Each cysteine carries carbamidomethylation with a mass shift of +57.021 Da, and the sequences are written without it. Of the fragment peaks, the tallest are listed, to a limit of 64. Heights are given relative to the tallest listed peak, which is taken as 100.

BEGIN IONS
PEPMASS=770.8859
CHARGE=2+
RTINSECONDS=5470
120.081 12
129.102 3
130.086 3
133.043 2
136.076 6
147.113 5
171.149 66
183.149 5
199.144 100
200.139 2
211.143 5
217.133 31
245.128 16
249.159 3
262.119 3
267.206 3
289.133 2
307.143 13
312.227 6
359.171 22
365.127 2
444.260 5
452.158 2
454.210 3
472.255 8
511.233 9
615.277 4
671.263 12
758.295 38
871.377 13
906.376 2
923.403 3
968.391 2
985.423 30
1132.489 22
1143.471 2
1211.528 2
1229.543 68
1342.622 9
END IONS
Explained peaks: y1 147.113; y2 307.143; y3 454.210; y4 511.233; y5 671.263; y6 758.295; y7 871.377; y8 985.423; y9 1132.489; y10 1229.543; y10 2+ 615.277; y11 1342.622; b2 199.144; b3 312.227; y1-H2O 129.102; y1-NH3 130.086; y2-H2O 289.133; y8-NH3 968.391; y10-H2O 1211.528; a2 171.149; internal-LP-CO 183.149; internal-LP 211.143; internal-PF-CO 217.133; internal-PF 245.128; internal-FN 262.119; internal-PFN 359.171; internal-CGF 365.127; internal-SCGF 452.158; internal-LPFN 472.255; Imm-F 120.081; Imm-C(cam) 133.043
Top hit: VVLPFNISCGFCK - 0.99
PTMs: only the fixed ones
Molecular formula: C70H109N17O18S2
Calculated mass: 1539.7578 Da
Intensity explained: 95%
Residues the ladder does not order: none

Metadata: Sample source (organism): Microbacterium sp. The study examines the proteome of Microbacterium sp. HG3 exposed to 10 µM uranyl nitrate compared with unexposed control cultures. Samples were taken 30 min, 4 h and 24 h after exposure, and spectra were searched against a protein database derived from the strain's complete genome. Conditions of this sample: strain: HG3. Peptides were generated by digestion with trypsin. These spectra were measured on Q Exactive HF.